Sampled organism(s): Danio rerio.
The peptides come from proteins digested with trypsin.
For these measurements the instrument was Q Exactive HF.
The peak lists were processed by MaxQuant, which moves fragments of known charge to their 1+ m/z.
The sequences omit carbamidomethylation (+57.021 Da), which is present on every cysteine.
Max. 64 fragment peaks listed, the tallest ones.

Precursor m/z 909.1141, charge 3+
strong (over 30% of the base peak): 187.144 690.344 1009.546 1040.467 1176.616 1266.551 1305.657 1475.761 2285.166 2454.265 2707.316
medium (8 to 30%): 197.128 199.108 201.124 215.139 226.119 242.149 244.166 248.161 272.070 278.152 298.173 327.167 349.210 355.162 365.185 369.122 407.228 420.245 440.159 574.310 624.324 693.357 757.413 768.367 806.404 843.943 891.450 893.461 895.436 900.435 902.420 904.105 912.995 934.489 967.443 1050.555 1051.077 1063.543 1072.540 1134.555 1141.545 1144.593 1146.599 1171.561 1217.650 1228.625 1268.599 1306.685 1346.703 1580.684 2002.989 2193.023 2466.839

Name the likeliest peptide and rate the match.
CQ[-17.0265]PAGEYLHQVIEAHTDFILATTK
Probability correct: 90%

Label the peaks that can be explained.
226.119 internal PAG, 248.161 y2, 272.070 b2, 349.210 y3, 355.162 internal PAGE, 369.122 b3, 420.245 y4, 440.159 b4, 843.943 y15++, 1009.546 y9, 1040.467 b18++, 1050.555 y18++, 1146.599 y10, 1217.650 y11, 1266.551 b11, 1346.703 y12, 2193.023 b19, 2454.265 y22

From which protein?
Isoleucine--tRNA ligase, cytoplasmic (iars1, A0A8N7UZX0), residues 1015 to 1038.